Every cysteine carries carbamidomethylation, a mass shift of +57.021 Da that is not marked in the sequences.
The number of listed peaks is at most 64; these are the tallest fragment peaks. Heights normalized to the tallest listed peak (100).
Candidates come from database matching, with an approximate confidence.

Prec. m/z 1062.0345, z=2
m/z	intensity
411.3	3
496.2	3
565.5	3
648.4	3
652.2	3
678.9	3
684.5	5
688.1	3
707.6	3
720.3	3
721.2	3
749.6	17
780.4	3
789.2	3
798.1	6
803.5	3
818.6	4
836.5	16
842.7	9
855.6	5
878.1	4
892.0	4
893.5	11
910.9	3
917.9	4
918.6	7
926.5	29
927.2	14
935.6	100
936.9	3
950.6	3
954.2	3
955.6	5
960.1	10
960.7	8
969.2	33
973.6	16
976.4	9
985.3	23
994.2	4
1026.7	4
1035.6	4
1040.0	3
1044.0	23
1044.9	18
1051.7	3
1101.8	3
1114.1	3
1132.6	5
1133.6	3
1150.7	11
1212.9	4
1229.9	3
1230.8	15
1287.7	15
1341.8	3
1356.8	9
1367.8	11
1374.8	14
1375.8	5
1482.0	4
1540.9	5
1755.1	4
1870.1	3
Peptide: ADVQDLNHGTVHSPSPVDVK[Label:13C(6)15N(2)] (confidence 99%)
Modified residues: a heavy SILAC label on K20
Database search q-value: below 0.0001
Protein: L-lactate dehydrogenase 2 (ldh2, A6QK89)
Location: 45-64
Residues the ladder does not order: V3-Q4, P14-S15, P16-V17
Peaks accounted for:
411.3	3	none
496.2	3	none
565.5	3	y5
648.4	3	none
652.2	3	none
678.9	3	none
684.5	5	y13 2+
688.1	3	none
707.6	3	none
720.3	3	none
721.2	3	none
749.6	17	y7
780.4	3	none
789.2	3	none
798.1	6	y15 2+
803.5	3	none
818.6	4	y8-H2O
836.5	16	y8
842.7	9	none
855.6	5	y16 2+
878.1	4	none
892.0	4	none
893.5	11	b8
910.9	3	none
917.9	4	none
918.6	7	none
926.5	29	b18-H2O 2+
927.2	14	none
935.6	100	b18 2+
936.9	3	none
950.6	3	b9
954.2	3	none
955.6	5	y9-H2O
960.1	10	y18-H2O 2+
960.7	8	none
969.2	33	y18 2+
973.6	16	y9
976.4	9	none
985.3	23	b19 2+
994.2	4	none
1026.7	4	y19 2+
1035.6	4	none
1040.0	3	none
1044.0	23	none
1044.9	18	none
1051.7	3	b10
1101.8	3	none
1114.1	3	none
1132.6	5	b11-H2O
1133.6	3	none
1150.7	11	b11
1212.9	4	none
1229.9	3	none
1230.8	15	y12
1287.7	15	b12
1341.8	3	none
1356.8	9	b13-H2O
1367.8	11	y13
1374.8	14	b13
1375.8	5	b13 isotope
1482.0	4	y14
1540.9	5	b15-H2O
1755.1	4	b17
1870.1	3	b18

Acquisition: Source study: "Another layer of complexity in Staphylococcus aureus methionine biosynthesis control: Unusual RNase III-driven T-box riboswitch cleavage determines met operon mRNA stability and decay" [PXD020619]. Sample origin: Staphylococcus aureus subsp. aureus str. Newman. The protease used was trypsin. How were the ions fragmented? By CID. Fragments were measured at unit resolution, so match them within 0.5 m/z.